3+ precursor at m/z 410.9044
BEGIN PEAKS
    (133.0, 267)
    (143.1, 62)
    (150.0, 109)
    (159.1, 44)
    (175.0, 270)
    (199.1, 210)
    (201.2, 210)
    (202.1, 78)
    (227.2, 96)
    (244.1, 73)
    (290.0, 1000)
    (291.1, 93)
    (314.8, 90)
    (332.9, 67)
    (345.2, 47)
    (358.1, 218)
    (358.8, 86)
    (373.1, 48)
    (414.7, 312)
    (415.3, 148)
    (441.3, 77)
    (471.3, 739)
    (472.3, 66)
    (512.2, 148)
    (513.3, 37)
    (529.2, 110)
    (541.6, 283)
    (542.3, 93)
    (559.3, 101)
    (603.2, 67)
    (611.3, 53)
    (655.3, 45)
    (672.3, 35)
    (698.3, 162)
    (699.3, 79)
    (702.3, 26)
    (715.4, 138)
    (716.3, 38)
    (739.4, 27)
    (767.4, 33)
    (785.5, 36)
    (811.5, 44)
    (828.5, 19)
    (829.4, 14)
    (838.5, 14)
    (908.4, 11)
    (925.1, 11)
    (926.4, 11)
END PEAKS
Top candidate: MVGNLLSLGK[Carbamyl]R (highly likely); or LMNRLSLANAK (less likely)
More than one peptide fits the precursor and some of the fragments.
Modified residues: carbamylation on K10; Elemental formula: C52H95N17O15S; Theoretical neutral mass: 1229.6914 Da; Error: -0.0 ppm; Precursor neutral mass: 1229.691 Da; Stretches of unproven order: M1-L5, G9-K10
Identified fragments (first sequence):
y1	175.0
b6++	314.8
b7++	358.1
y6++	358.8
b8++	414.7
b10++	529.2
y10-H2O++	541.6
y5	603.2
b6-NH3	611.3
b7-NH3 or y6-H2O	698.3
b7	715.4
b7 13C	716.3
b8	828.5

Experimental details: Digested with trypsin. Mass spectrometer: Orbitrap Fusion. Fragmentation method: HCD. Fragment masses are of low resolution, good to about 0.5 m/z.